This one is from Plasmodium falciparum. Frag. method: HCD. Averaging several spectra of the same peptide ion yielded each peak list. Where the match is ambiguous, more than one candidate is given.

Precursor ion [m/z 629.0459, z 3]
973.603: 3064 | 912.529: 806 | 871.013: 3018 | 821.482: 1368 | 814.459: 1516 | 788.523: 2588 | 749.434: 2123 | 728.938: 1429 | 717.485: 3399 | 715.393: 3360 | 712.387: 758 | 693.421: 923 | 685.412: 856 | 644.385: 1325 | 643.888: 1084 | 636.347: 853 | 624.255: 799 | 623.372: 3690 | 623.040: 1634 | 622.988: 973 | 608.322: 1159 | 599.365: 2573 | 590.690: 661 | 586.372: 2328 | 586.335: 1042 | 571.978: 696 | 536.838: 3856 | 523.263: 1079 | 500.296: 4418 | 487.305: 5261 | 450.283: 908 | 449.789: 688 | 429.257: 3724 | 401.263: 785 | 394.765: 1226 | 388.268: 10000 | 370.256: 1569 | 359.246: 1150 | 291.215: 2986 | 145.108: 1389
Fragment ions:
y1 291.215
y2 388.268
y4 717.485
y4^2 359.246
y5 788.523
y5^2 394.765
y7 973.603
y7^2 487.305
y8^2 536.838
y9^2 586.372
y10^2 643.888
y11^2 693.421
y12^2 728.938
y14^2 821.482
b3 429.257
b4 500.296
b5 599.365
b8 912.529
b13^2 749.434
y2-H2O 370.256
y6-NH3^2 450.283
a3 401.263
p-H2O^3 623.040
p-NH3^3 623.372
tag ion 145.108
y10^2 iso1 644.385
Peptide candidates: {"[iTRAQ4plex]-VGQAVDVVGQAGK[iTRAQ4plex]PK[iTRAQ4plex]": "almost certain, 99%"}
Calculated monoisotopic mass: 1884.1158 Da
Explained intensity: 79%
Residues the ladder does not order: G2-Q3, G9-Q10, G12-K13